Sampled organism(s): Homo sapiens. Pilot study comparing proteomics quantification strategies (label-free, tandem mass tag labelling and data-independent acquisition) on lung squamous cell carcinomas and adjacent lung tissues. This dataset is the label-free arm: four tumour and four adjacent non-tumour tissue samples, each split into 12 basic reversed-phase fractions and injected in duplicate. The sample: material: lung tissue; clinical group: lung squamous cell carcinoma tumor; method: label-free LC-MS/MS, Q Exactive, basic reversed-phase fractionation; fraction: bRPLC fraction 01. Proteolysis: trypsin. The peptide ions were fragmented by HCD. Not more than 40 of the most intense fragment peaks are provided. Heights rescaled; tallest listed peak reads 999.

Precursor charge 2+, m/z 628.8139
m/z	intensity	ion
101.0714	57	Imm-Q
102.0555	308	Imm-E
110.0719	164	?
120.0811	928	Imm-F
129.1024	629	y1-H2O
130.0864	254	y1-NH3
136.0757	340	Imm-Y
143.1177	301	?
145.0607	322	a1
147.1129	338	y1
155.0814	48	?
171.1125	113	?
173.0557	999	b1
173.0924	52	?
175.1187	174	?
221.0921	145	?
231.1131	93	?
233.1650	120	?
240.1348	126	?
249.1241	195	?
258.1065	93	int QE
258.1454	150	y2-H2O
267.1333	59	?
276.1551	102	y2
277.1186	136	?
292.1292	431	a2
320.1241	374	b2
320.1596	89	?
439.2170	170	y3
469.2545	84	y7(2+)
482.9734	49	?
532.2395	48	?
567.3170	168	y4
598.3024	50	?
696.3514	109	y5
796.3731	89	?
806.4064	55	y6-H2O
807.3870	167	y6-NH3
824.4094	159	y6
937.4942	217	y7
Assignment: [Carbamyl]-EFLQEKYEK
Confidence: 0.99
PTMs: carbamylation on the N-terminus
Elemental formula: C57H85N13O19
Precursor mass error: +3.8 ppm
Intensity explained: 76%
Backbone bonds with an ion: 8 of 8
Measured neutral mass: 1255.613 Da
Order not shown by the fragments: none